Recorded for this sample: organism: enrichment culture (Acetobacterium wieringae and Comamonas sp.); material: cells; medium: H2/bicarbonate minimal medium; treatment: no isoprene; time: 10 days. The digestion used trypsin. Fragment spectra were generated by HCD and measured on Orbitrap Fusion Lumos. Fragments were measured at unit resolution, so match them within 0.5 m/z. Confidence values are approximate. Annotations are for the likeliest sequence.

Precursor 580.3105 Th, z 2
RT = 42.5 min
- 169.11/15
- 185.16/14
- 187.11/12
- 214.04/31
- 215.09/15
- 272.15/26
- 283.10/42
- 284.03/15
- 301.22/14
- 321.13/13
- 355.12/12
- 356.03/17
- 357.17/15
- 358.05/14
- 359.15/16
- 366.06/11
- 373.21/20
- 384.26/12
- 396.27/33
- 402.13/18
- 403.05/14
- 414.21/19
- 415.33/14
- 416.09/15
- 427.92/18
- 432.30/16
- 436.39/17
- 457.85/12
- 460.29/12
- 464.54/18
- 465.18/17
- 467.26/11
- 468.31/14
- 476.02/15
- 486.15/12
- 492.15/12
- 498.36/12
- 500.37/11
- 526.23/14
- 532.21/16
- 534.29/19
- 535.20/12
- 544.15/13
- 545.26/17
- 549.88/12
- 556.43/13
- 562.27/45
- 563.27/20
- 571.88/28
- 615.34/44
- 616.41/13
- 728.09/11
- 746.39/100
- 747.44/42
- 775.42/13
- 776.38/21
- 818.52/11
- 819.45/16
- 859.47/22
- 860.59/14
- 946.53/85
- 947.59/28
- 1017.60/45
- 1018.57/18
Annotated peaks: 272.15 y2 | 373.21 y3 | 615.34 y5 | 746.39 y6 | 859.47 y7 | 946.53 y8 | 1017.60 y9 | 214.04 b2 | 301.22 b3 | 414.21 b4 | 545.26 b5 | 468.31 y4-H2O | 283.10 b3-H2O | 396.27 b4-H2O | 616.41 y5 13C | 747.44 y6 13C | 860.59 y7 13C | 947.59 y8 13C | 1018.57 y9 13C
Proposed peptides:
* [Carbamyl]-VASIMELTPR (strong)
Modifications: carbamylation on the N-terminus | Monoisotopic mass: 1158.6067 Da | Mass error: -0.2 ppm | Intensity explained: 48% | Bonds covered: 7 of 9 | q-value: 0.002 | Measured neutral mass: 1158.606 Da | Order taken from the database: E6-L7, P9-R10